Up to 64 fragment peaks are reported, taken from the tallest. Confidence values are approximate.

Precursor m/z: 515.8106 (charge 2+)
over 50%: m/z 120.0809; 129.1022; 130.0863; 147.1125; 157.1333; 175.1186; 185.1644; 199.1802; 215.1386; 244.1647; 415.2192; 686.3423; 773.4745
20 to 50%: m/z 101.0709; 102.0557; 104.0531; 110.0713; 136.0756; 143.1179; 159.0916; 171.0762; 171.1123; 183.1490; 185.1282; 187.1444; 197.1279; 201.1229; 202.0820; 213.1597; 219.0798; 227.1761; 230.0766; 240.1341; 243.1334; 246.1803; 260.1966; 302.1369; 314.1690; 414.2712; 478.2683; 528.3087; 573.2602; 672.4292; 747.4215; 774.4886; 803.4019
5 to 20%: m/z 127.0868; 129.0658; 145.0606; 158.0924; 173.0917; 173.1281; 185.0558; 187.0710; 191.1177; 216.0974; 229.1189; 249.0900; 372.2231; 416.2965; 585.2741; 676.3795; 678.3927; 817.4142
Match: GSITAELIVK (0.99)
Modifications: none | Formula: C46H83N11O15 | Precursor error: -0.4 ppm | Explained intensity: 21% | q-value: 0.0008 | Order taken from the database: G1-S2, A5-I8
Peak labels: 102.06 is imm. E; 129.10 is y1-H2O; 130.09 is y1-NH3; 145.06 is b2; 147.11 is y1; 240.13 is b3-H2O; 246.18 is y2; 672.43 is y6; 773.47 is y7

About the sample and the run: The origin of the sample is Prorocentrum donghaiense. Sample conditions: material: cells (field phytoplankton); setting: coastal sea, dinoflagellate bloom area; extract: tryptic peptides, high-pH reversed-phase fraction. The peptides come from proteins digested with trypsin. Precursors were fragmented using HCD; instrument: Q Exactive HF.